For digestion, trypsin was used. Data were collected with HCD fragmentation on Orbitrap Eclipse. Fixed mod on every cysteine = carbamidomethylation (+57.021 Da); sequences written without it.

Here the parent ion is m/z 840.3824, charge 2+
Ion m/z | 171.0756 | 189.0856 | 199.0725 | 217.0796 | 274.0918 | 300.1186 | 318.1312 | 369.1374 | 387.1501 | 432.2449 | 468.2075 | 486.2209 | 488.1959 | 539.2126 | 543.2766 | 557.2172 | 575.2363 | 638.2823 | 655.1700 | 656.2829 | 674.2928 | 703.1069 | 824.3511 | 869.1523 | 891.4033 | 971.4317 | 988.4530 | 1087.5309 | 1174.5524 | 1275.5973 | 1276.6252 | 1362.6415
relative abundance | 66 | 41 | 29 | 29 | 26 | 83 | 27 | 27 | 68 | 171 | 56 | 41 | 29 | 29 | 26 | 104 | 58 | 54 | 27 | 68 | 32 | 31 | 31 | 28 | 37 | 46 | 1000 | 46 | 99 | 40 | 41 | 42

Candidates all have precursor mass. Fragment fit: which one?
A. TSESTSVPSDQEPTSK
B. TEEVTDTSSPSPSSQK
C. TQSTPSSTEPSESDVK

It's A: TSESTSVPSDQEPTSK.

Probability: 99%
Assigned peaks: 432.2449 is y4, 891.4033 is y8, 988.4530 is y9, 1087.5309 is y10, 1174.5524 is y11, 1275.5973 is y12, 1362.6415 is y13, 189.0856 is b2, 318.1312 is b3, 543.2766 is y5-H2O, 971.4317 is y9-NH3, 486.2209 is y9-NH3^2, 171.0756 is b2-H2O, 300.1186 is b3-H2O, 387.1501 is b4-H2O, 488.1959 is b5-H2O, 575.2363 is b6-H2O, 674.2928 is b7-H2O, 199.0725 is int. SE-H2O, 217.0796 is int. SE, 557.2172 is int. PSDQE